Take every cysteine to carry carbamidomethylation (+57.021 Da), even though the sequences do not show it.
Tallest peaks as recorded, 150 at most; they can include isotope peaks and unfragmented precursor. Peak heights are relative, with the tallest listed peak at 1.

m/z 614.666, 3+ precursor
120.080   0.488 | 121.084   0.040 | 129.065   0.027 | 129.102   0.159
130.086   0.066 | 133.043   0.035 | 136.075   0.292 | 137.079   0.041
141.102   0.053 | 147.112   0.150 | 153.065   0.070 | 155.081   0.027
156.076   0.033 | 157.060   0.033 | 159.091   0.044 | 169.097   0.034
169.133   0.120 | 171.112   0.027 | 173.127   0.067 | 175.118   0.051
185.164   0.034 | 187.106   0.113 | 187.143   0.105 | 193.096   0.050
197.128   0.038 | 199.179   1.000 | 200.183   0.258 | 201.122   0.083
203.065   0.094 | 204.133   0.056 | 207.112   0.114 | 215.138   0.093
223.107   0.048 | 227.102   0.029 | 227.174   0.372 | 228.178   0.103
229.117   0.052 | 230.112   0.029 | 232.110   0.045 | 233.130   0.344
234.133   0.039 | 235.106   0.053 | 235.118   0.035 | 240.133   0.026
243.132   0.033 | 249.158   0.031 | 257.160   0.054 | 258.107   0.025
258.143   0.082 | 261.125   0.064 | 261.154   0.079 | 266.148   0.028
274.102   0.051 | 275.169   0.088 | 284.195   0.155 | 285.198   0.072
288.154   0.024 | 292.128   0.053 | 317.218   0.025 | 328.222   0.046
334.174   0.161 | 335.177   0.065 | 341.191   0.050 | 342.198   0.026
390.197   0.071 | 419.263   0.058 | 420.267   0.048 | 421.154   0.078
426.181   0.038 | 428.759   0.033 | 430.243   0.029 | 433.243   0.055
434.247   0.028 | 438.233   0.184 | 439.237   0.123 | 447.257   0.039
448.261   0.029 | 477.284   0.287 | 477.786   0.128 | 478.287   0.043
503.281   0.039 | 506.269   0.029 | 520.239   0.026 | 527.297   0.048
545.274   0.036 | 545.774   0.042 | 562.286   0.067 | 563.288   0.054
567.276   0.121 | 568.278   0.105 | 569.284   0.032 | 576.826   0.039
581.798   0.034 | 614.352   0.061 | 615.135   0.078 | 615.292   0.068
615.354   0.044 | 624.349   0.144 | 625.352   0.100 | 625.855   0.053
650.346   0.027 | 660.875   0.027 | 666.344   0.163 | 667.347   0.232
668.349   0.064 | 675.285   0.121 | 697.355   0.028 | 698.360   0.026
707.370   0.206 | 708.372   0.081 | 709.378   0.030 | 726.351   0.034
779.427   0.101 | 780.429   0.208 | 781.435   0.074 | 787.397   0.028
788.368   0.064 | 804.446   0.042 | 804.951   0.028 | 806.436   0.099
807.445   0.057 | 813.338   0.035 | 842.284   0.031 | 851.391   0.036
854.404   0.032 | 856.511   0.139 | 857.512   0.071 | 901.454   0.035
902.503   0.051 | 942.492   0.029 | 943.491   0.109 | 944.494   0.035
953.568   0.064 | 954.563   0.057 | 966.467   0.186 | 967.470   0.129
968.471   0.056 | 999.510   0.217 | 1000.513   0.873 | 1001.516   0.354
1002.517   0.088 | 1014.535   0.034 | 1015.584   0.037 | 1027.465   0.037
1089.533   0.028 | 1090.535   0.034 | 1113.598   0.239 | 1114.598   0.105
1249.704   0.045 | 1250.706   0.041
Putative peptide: FSSSIAPHITTFLVHGK
Estimated confidence: 90%
Not ruled out: none in contention
Calculated monoisotopic mass: 1840.9836 Da
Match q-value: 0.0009
Source protein: Phosphorylase b kinase regulatory subunit (Phkb, A0AAQ4VMQ4)
Position in protein: 792-808
Precursor neutral mass: 1840.976 Da
Assignments:
120.08  F immonium
121.08  F immonium 13C
129.10  y1-18
130.09  y1-17
147.11  y1
187.11  y2-17
204.13  y2
207.11  a2
235.11  b2
341.19  y3
342.20  y3 13C
576.83  y10(2+)
660.88  y12(2+)
804.45  y15(2+)
804.95  y15(2+) 13C
902.50  y8
1015.58  y9
1249.70  y11
1250.71  y11 13C
Probable co-eluting peptide: ILGYIVEYQK/2 at m/z 613.34, with b2 227.17, y2 275.17, b3 284.20, y3 438.23, b4 447.26, y4 567.28, y5 666.34, y6 779.43, y7 942.49, y8 999.51

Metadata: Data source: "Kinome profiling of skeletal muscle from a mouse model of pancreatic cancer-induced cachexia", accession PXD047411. Sample from Mus musculus. Conditions of this sample: strain: C57BL/6J; material: quadriceps muscle; extract: multiplexed kinase inhibitor bead enrichment. Enzyme: trypsin. Mass spectrometer: Q Exactive HF. Fragmentation method: HCD.